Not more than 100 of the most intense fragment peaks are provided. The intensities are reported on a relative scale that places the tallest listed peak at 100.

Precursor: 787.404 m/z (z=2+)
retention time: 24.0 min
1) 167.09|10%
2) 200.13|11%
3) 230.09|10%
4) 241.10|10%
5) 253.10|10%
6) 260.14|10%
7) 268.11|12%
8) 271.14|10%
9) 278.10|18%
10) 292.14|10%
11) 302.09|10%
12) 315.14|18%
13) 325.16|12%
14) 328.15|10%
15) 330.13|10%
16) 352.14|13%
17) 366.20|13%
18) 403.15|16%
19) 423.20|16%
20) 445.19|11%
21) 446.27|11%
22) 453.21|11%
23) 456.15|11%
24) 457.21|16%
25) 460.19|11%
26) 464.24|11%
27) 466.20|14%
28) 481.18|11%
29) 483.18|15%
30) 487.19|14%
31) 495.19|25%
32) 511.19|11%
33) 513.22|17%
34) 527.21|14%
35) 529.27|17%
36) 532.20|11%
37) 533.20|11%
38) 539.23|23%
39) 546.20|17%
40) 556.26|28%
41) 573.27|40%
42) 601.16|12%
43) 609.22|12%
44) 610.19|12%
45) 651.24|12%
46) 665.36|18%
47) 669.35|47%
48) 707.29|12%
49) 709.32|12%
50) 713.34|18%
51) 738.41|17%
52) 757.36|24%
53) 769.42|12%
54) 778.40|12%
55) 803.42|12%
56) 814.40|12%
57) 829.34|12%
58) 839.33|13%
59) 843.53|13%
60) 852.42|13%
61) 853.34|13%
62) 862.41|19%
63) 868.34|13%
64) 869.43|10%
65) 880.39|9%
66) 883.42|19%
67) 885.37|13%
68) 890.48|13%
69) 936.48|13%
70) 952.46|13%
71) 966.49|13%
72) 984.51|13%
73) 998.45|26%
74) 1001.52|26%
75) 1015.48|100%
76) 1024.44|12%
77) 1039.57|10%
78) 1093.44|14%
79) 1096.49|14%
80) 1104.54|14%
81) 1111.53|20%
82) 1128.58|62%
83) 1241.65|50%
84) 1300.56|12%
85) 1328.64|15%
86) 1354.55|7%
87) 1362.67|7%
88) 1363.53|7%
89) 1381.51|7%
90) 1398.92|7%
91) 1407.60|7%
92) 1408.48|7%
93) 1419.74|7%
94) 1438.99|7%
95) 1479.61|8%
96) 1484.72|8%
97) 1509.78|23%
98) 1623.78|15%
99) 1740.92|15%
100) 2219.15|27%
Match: KNNLCPSGSNIISNL
Conf.: firm
Formula: C65H112N20O23S
Theoretical neutral mass: 1572.7930 Da
Bond coverage: 8 of 14
Taxon: Homo sapiens
Explained peaks: 446.27 y4, 1001.52 y10, 1104.54 y11, 573.27 b5, 757.36 b7, 814.40 b8, 1015.48 b10, 1128.58 b11, 1241.65 b12, 1328.64 b13, 984.51 y10-NH3, 556.26 b5-NH3, 883.42 b9-H2O, 998.45 b10-NH3, 1111.53 b11-NH3, 713.34 b14-NH3^2, 778.40 parent-H2O^2, 445.19 internal NNLC

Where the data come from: The sample was prepared from Homo sapiens. The sample: run type: fraction series; strain: IHW09093; material: HLA-homozygous B lymphoblastoid cells; medium: RPMI with 15% fetal bovine serum and sodium pyruvate; extract: HLA-DQ-bound peptides (SPVL3 antibody affinity eluate); fraction: RP-HPLC fraction 22. Keep in mind that nobody digested this sample with a protease before measuring it. Acquisition was done on TripleTOF 5600.